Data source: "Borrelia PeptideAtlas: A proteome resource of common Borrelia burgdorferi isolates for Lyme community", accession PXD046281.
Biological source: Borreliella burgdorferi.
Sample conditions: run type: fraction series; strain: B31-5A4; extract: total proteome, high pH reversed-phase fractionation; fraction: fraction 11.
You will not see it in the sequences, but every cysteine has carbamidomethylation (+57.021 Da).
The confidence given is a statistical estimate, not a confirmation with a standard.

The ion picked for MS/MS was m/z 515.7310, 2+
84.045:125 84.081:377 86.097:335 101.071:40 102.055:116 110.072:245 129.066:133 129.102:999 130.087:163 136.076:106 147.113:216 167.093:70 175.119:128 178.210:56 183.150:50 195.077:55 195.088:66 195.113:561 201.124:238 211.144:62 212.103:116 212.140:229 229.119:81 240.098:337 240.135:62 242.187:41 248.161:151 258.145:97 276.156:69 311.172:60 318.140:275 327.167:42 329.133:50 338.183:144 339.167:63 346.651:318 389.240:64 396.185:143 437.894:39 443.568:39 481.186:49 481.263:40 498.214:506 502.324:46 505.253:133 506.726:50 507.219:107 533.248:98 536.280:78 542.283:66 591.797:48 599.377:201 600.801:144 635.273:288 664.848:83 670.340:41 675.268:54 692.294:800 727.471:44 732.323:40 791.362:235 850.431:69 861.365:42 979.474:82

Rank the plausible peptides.
  (-17.03)-QQVGHCYR	99%

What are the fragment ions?
m/z 84.045: a1+
m/z 101.071: Q immonium
m/z 110.072: H immonium
m/z 136.076: Y immonium
m/z 167.093: int(GH-CO)
m/z 175.119: y1+
m/z 195.088: int(GH)
m/z 212.103: a2+
m/z 240.098: b2+
m/z 311.172: a3+
m/z 318.140: y4++
m/z 338.183: y2+
m/z 339.167: b3+
m/z 346.651: y5++
m/z 396.185: b4+
m/z 481.186: y3-NH3+
m/z 498.214: y3+
m/z 505.253: a5+
m/z 506.726: p-H2O++
m/z 507.219: p-NH3++
m/z 533.248: b5+
m/z 635.273: y4+
m/z 675.268: b6-H2O+
m/z 692.294: y5+
m/z 791.362: y6+

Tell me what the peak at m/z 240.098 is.
The signal at m/z 240.098 corresponds to b2+, namely the first 2 residues (QQ), charge 1+.

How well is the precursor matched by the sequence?
Calculation gives m/z 515.7298, hence an error of +2.3 ppm.